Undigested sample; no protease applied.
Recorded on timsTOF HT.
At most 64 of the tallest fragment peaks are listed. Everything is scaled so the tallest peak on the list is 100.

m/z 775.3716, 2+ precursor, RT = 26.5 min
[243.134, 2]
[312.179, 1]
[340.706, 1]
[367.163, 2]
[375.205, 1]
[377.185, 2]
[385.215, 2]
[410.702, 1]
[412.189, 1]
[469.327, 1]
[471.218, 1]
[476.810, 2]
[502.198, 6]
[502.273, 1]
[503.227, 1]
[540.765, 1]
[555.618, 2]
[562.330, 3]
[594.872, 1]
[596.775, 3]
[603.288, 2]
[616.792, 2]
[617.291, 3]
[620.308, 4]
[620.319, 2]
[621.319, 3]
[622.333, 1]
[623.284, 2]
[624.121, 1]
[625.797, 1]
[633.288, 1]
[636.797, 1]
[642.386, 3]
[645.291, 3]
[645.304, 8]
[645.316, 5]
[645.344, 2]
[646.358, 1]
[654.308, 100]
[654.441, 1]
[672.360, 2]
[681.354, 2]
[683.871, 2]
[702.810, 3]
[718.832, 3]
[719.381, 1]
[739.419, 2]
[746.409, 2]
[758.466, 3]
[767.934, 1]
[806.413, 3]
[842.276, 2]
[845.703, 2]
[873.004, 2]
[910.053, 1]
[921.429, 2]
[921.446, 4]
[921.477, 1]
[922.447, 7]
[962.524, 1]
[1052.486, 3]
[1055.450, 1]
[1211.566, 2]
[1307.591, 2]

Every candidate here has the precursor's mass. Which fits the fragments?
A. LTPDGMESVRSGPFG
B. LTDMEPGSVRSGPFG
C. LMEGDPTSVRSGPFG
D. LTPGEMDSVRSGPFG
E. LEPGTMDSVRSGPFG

Candidate E. Series b and y, matched ions: 5 for A, 5 for B, 5 for C, 7 for D and 10 for E.

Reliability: confident
Matched peaks:
654.308: y13++
645.304: y13-H2O++
502.198: int. PGTMD
921.446: y9
718.832: y14++
806.413: y8
1052.486: y10
596.775: y12-H2O++
377.185: y4
603.288: y6-NH3
620.319: y6
243.134: b2
1307.591: y13
719.381: y7